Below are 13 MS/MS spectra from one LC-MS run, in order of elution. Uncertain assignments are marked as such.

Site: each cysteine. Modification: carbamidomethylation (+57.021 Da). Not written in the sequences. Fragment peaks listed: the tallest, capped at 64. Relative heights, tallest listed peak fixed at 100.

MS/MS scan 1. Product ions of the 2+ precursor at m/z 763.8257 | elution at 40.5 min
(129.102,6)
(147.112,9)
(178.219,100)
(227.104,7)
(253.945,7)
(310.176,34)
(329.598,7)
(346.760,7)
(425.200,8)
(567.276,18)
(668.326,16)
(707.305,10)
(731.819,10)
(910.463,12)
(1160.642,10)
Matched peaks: y1 +K = 147.112, y2 +Y = 310.176, y3 +D = 425.200, y5 +AA = 567.276, y6 +T = 668.326, y7 +K[GG] = 910.463, y1-H2O = 129.102
Peptide: [Gln->pyro-Glu]-QM[Oxidation]NDEK[GG]TAADYK
Estimated confidence: secure
Explained intensity: 40%
Order not fixed by the main ion series: Q1-E5

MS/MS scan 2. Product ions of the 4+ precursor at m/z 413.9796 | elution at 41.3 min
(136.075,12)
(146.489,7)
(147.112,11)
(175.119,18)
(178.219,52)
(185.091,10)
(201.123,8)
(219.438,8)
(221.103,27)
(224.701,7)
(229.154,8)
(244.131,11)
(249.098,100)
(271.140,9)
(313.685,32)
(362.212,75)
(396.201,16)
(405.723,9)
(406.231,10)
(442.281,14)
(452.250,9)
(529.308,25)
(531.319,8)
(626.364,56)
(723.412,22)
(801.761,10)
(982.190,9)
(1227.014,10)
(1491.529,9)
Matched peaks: y1 +R = 175.119, y4 +PEK = 529.308, y5 +P = 626.364, y5(2+) = 313.685, y6 +P = 723.412, y6(2+) = 362.212, y7(2+) +S = 405.723, int PPEK = 452.250
Peptide: GK[GG]SETILSPPPEKR
Estimated confidence: probable
Explained intensity: 41%
Order not fixed by the main ion series: G1-L7, P11-K13

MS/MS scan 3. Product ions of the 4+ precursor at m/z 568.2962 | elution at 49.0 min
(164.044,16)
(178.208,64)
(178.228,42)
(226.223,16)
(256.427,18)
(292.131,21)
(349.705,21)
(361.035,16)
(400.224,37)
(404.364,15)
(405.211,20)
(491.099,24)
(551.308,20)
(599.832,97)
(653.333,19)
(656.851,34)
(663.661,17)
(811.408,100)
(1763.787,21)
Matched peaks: y9(2+) = 551.308, y10(2+) +P = 599.832, y10(3+) = 400.224, y11(2+) +N = 656.851, b8 = 811.408
Peptide: GTVRPANDFNPDADAK[GG]ALRK
Estimated confidence: uncertain
Close rivals: GTVRPANDFNPDADAKALRK[GG] - outside chance
These differ only in where the modification sits.

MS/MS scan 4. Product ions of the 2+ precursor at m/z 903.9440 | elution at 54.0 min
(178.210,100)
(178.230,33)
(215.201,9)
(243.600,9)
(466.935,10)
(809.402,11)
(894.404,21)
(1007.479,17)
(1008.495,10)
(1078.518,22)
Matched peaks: y8 = 894.404, y9 +L = 1007.479, y10 +A = 1078.518, y13-NH3(2+) = 809.402
Peptide: TAQWK[GG]ALSMNTENAK
Estimated confidence: uncertain

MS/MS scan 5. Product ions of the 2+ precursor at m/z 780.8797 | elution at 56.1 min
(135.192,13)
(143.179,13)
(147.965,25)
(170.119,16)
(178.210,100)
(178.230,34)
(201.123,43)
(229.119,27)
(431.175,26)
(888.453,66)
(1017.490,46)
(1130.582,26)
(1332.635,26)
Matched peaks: y7 = 888.453, y8 +E = 1017.490, y9 +I = 1130.582, y11 +SD = 1332.635, b2 +DI = 229.119, b4 +SD = 431.175, a2 = 201.123
Peptide: DISDIEGEK[GG]DGIR
Estimated confidence: probable
Explained intensity: 56%
Order not fixed by the main ion series: D1-I2, S3-D4, G7-R13

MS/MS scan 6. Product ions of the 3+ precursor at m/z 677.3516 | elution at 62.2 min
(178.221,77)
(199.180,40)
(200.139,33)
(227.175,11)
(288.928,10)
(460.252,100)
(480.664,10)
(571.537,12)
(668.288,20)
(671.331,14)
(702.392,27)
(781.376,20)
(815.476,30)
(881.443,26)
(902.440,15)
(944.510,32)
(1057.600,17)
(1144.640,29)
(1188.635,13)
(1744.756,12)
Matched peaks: y4 = 460.252, y5 +K[GG] = 702.392, y6 +L = 815.476, y7 +E = 944.510, y8 +L = 1057.600, y9 +S = 1144.640, y15(2+) = 902.440, b2 +IL = 227.175, a2 = 199.180
Peptide: ILDATDQESLELK[GG]PTSR
Estimated confidence: probable
Explained intensity: 55%
Order not fixed by the main ion series: D3-E8, P14-R17

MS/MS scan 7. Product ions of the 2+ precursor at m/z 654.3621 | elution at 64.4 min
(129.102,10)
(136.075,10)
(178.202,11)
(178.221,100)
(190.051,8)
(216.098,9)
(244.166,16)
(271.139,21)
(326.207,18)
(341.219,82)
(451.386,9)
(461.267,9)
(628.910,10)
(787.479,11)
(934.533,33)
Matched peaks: y2 +PK = 244.166, y3 +P = 341.219, y7 = 787.479, y8 +F = 934.533, y1-H2O = 129.102, Y immonium = 136.075
Peptide: MK[GG]FAVYLPPK
Estimated confidence: probable
Explained intensity: 45%
Order not fixed by the main ion series: M1-K2, A4-L7, P9-K10

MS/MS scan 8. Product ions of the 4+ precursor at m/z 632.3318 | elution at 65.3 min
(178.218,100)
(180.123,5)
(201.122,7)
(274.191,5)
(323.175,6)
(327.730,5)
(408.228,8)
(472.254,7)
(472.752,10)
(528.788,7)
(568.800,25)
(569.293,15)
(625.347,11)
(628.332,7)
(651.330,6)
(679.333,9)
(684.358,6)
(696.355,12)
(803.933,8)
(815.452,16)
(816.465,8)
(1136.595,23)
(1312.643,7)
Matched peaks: y7 = 815.452, y7(2+) = 408.228, y10 +PSH = 1136.595, y10(2+) = 568.800, y11(2+) +L = 625.347, b6 = 679.333, b17(3+) = 684.358, a6 = 651.330
Peptide: KGFSCVK[GG]NELLPSHPLELSEK
Estimated confidence: uncertain
Close rivals: K[GG]GFSCVKNELLPSHPLELSEK - uncertain
These differ only in where the modification sits.

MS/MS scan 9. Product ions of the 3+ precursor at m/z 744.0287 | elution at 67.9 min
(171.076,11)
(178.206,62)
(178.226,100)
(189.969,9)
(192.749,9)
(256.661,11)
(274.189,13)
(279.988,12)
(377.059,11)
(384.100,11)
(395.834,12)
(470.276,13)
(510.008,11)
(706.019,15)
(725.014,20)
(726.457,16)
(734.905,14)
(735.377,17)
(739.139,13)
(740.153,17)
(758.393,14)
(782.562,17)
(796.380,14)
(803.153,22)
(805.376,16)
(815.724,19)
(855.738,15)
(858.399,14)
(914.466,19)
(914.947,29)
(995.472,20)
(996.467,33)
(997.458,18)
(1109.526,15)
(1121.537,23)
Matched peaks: y6 = 796.380, y8 +AE = 996.467, y9 +L = 1109.526, y15(2+) = 914.466, b5 = 758.393, b8 +FSE = 1121.537
Peptide: K[GG]CLELFSELAEDKENYK
Estimated confidence: probable
Explained intensity: 17%
Order not fixed by the main ion series: K1-C2, L3-L5, F6-E8, A10-E11, D12-K17

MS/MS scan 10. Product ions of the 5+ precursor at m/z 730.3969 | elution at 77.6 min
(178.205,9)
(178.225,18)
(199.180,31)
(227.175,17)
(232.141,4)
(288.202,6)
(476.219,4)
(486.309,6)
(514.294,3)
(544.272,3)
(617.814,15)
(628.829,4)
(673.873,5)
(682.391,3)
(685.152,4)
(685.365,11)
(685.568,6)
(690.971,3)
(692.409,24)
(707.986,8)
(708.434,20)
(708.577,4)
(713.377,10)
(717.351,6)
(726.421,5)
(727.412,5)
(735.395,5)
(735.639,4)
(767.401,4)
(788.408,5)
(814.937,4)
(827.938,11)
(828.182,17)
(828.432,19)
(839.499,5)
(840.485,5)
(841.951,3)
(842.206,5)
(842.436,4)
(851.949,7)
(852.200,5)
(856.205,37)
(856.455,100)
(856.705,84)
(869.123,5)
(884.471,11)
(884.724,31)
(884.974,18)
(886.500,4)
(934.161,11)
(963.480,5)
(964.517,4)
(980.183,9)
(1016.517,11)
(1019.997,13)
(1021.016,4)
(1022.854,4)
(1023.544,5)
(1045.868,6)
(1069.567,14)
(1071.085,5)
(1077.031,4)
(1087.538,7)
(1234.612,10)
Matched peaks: y2 +LR = 288.202, y4 +PE = 514.294, y7 +KPF = 886.500, y11(2+) = 692.409, y18(2+) = 1069.567, y18(3+) = 713.377, y24(3+) = 934.161, y26(3+) +EH = 1022.854, b2 +II = 227.175, a2 = 199.180
Peptide: IIIK[GG]EHPVIESHPDNALEDLRLDKPFPELR
Estimated confidence: probable
Explained intensity: 17%
Order not fixed by the main ion series: I3-K4, E5-H6, P7-H12, P13-D19, L20-D23, K24-F26, P27-E28, L29-R30

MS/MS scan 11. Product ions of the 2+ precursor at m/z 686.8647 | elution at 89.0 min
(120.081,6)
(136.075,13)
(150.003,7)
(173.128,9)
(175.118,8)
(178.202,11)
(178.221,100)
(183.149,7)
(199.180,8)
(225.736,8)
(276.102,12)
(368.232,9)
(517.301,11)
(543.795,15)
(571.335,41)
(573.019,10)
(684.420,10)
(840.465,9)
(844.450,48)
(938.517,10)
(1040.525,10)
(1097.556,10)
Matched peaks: y1 +R = 175.118, y4 +PLW = 571.335, y5 +I = 684.420, y6 +C = 844.450, y7(2+) +K[GG] = 543.795
Peptide: [Acetyl]-MLK[GG]CIPLWR
Estimated confidence: secure
Explained intensity: 33%
Order not fixed by the main ion series: M1-L2, P6-W8

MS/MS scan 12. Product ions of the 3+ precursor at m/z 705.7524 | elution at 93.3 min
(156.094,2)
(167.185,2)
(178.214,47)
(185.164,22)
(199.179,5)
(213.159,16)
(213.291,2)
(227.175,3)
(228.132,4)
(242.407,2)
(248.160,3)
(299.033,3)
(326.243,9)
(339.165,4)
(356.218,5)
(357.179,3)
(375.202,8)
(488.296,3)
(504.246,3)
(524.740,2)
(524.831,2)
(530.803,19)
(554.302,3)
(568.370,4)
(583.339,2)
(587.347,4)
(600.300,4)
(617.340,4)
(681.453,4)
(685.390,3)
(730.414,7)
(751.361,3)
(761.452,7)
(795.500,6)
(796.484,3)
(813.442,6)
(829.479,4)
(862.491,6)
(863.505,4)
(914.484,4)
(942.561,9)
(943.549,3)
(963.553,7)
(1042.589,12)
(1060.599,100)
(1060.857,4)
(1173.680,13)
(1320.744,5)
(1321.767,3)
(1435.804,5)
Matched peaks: y2 +TK = 248.160, y6 = 761.452, y7 +T = 862.491, y8 +T = 963.553, y9 +P = 1060.599, y9(2+) = 530.803, y10 +L = 1173.680, y10(2+) = 587.347, y11 +F = 1320.744, b2 +LV = 213.159, b3 +L = 326.243, b5 +LE = 568.370, b6 +L = 681.453, b7 +N = 795.500, b8 +F = 942.561, y9-H2O = 1042.589, a2 = 185.164, int LL-CO = 199.179, int LL = 227.175, int LN = 228.132, int ELN-H2O = 339.165, int LLE = 356.218, int ELN = 357.179, int LNF = 375.202, int ELNF = 504.246
Peptide: LVLLELNFLPTTGTK[GG]LTK
Estimated confidence: secure
Explained intensity: 68%
Order not fixed by the main ion series: L1-V2, L4-E5, G13-L16, T17-K18

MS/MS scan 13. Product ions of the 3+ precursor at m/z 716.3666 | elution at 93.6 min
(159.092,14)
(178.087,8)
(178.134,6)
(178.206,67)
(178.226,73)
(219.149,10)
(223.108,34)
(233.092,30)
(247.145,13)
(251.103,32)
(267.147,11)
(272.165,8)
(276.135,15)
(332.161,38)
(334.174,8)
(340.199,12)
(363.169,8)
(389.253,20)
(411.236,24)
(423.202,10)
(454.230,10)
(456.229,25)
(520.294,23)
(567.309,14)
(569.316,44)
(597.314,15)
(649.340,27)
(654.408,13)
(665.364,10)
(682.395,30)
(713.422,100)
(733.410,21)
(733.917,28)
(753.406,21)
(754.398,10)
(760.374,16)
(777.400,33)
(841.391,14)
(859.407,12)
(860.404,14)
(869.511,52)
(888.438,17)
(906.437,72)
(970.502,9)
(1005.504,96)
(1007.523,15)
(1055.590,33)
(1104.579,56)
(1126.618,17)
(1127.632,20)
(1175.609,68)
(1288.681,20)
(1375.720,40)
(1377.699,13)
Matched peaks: y2 +K[GG]K = 389.253, y3 +M = 520.294, y4 +E = 649.340, y5 +Q = 777.400, y6 +E = 906.437, y7 +V = 1005.504, y8 +V = 1104.579, y9 +A = 1175.609, y10 +L = 1288.681, y11 +S = 1375.720, b2 +YS = 251.103, b7 = 859.407, y5-NH3 = 760.374, y6-H2O = 888.438, b2-H2O = 233.092, b3-H2O = 332.161, b7-H2O = 841.391, a2 = 223.108, int VF-CO = 219.149, int VF = 247.145, int FQ = 276.135, int FQS = 363.169, int FFQ = 423.202, b7 iso1 = 860.404
Peptide: YSVFFQSLAVVEQEMK[GG]K
Estimated confidence: secure
Explained intensity: 49%
Order not fixed by the main ion series: Y1-S2, V3-Q6, K16-K17

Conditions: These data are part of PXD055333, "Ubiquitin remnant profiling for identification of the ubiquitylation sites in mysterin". Sample from Homo sapiens. Experimental condition: strain: HEK293T; material: cells; genotype: mysterin wild type overexpression; extract: K-ε-GG ubiquitin remnant peptide enrichment. Proteolysis was carried out with trypsin. Mass spectrometer Orbitrap Fusion Lumos, fragmentation HCD.